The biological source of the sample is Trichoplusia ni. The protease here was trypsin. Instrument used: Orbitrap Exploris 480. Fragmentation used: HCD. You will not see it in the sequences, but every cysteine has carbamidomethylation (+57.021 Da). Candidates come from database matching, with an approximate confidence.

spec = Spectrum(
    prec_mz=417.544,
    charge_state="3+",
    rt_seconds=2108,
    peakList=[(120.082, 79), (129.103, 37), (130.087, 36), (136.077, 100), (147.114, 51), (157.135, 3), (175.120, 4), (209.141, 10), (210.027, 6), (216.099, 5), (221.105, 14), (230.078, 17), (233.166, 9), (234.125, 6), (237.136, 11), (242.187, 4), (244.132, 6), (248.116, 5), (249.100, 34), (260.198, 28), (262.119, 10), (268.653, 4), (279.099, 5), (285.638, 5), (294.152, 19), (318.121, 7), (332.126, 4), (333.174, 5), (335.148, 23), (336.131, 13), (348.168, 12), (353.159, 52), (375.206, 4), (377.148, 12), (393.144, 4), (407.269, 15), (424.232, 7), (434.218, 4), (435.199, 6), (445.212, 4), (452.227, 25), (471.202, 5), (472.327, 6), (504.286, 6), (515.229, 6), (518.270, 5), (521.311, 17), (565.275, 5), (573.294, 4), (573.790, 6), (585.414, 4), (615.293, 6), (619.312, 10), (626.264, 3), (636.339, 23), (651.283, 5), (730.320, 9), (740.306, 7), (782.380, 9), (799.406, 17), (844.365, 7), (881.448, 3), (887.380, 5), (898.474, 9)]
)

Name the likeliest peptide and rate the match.
SQHVYDNFLK (99%)

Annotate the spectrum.
immonium F at 120.082, y1-H2O at 129.103, y1-NH3 at 130.087, immonium Y at 136.077, y1 at 147.114, int HV-CO at 209.141, b2 at 216.099, int DN at 230.078, int NF-CO at 234.125, int HV at 237.136, y2-H2O at 242.187, y2 at 260.198, int NF at 262.119, int YD at 279.099, b3-H2O at 335.148, b3-NH3 at 336.131, b3 at 353.159, int NFL at 375.206, int DNF at 377.148, int YDN at 393.144, y3 at 407.269, a4 at 424.232, b4-H2O at 434.218, b4-NH3 at 435.199, b4 at 452.227, y4-NH3 at 504.286, int HVYD at 515.229, y8^2 at 518.270, y4 at 521.311, y9-H2O^2 at 573.294, y9-NH3^2 at 573.790, b5 at 615.293, y5-NH3 at 619.312, y5 at 636.339, b6 at 730.320, y6-NH3 at 782.380, y6 at 799.406, b7 at 844.365, y7-NH3 at 881.448, y7 at 898.474

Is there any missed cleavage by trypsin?
None were missed.

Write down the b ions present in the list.
b2, b3, b4, b5, b6 and b7.

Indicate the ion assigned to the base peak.
The ion at m/z 136.077 is immonium Y, corresponding to the immonium ion of tyrosine.

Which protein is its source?
Paired amphipathic helix protein Sin3b (LOC113504319, A0A7E5WQC9), residues 563 to 572 (shared; other genes: 1).